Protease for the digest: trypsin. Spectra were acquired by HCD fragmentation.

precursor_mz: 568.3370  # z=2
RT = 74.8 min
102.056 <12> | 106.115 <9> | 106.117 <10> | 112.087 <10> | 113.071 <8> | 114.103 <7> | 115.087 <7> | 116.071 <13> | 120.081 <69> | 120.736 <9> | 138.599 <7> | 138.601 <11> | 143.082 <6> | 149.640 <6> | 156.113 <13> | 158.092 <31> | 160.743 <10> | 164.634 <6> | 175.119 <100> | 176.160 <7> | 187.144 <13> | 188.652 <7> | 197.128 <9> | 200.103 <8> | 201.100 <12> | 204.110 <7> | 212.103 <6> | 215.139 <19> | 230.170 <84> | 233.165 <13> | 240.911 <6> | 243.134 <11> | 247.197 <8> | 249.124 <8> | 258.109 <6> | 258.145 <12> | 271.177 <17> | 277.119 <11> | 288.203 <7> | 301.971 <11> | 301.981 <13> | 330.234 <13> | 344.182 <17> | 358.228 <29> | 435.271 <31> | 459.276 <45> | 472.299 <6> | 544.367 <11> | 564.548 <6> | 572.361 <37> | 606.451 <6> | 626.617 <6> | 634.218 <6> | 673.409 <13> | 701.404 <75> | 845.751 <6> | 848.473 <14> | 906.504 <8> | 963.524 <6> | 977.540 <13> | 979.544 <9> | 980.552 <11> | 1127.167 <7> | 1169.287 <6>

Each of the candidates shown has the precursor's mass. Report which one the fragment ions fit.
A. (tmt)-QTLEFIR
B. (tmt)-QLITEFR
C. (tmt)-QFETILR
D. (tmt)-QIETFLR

A, which is (tmt)-QTLEFIR.

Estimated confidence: 98%
Annotation: 102.056 is Imm-E; 112.087 is Imm-R-NH3; 120.081 is Imm-F; 158.092 is y1-NH3; 175.119 is y1; 187.144 is internal TL-CO; 197.128 is internal TL-H2O; 215.139 is internal TL; 230.170 is whole tag; 243.134 is internal LE; 249.124 is internal EF-CO; 271.177 is y2-NH3; 277.119 is internal EF; 288.203 is y2; 330.234 is a1; 344.182 is internal TLE; 358.228 is b1; 435.271 is y3; 459.276 is b2; 544.367 is a3; 572.361 is b3; 673.409 is a4; 701.404 is b4; 848.473 is b5